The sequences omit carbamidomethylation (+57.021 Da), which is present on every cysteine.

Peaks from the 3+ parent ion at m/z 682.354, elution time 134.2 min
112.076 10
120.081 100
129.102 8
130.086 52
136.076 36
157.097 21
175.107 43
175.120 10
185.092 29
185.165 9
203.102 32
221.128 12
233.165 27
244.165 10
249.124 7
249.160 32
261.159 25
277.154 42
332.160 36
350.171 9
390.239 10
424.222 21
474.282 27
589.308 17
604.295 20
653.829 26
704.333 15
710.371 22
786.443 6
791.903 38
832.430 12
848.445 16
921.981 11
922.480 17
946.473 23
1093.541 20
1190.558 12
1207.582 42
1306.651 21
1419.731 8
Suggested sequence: TTFLYLVNFNKDDWIR (confidence 99%)
Modifications: none
Formula: C97H141N23O26
Calculated monoisotopic mass: 2044.0418 Da
Intensity explained: 88%
Bond coverage: 13 of 15
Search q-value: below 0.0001
Taxon: Mus musculus
Measured neutral mass: 2044.040 Da
Order not shown by the fragments: W14-I15
Identified fragments:
175.120,y1
474.282,y3
589.308,y4
704.333,y5
832.430,y6
946.473,y7
1093.541,y8
1207.582,y9
604.295,y9++
1306.651,y10
653.829,y10++
1419.731,y11
710.371,y11++
791.903,y12++
848.445,y13++
921.981,y14++
203.102,b2
350.171,b3
1190.558,y9-NH3
185.092,b2-H2O
332.160,b3-H2O
175.107,a2
221.128,int TF-CO
233.165,int FL-CO
249.124,int TF
249.160,int LY-CO
261.159,int FL
277.154,int LY
390.239,int LYL
424.222,int FLY
120.081,immonium F
136.076,immonium Y
922.480,y14++ isotope

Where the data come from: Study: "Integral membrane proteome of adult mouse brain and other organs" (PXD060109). Sample species: Mus musculus. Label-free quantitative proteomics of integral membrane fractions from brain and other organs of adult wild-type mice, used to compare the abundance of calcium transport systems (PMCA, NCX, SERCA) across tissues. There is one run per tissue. Experimental condition: genotype: wild type; material: lung; extract: integral membrane fraction (carbonate-extracted); time: adult. Cleaved with trypsin.